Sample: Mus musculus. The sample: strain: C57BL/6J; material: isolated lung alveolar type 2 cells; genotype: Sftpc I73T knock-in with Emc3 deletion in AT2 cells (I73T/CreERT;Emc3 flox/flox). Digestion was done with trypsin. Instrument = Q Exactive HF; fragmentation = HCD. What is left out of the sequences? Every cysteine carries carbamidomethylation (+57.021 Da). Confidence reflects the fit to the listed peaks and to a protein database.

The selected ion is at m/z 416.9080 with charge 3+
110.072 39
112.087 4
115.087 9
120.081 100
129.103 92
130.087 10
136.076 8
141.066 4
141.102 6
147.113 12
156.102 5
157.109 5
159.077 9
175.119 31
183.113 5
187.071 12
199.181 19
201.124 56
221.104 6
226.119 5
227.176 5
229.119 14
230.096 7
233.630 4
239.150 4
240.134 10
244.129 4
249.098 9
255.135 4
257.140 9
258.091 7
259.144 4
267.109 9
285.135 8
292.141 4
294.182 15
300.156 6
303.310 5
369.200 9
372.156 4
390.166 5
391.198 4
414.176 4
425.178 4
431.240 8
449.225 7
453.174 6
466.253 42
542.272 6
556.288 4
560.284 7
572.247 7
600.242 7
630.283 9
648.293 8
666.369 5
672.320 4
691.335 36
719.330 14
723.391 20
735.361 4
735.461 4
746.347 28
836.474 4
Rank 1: LLDALGSLPGHR
Probability correct: 99%
Molecular formula: C55H93N17O16; Mass error: +2.8 ppm; Protein match: Protein mab-21-like 4 (Mab21l4, Q8CEZ4); Taxon: Mus musculus; Precursor neutral mass: 1247.702 Da; Residues whose order the peaks leave open: D3-A4, S7-L8, G10-H11
Marked peaks: 110.072 -> H immonium, 112.087 -> R-NH3 immonium, 157.109 -> y1-H2O, 175.119 -> y1, 199.181 -> a2, 227.176 -> b2, 233.630 -> y4²⁺, 292.141 -> PGH internal, 300.156 -> LDA internal, 369.200 -> y3, 449.225 -> y4-NH3, 466.253 -> y4, 666.369 -> y6, 723.391 -> y7, 836.474 -> y8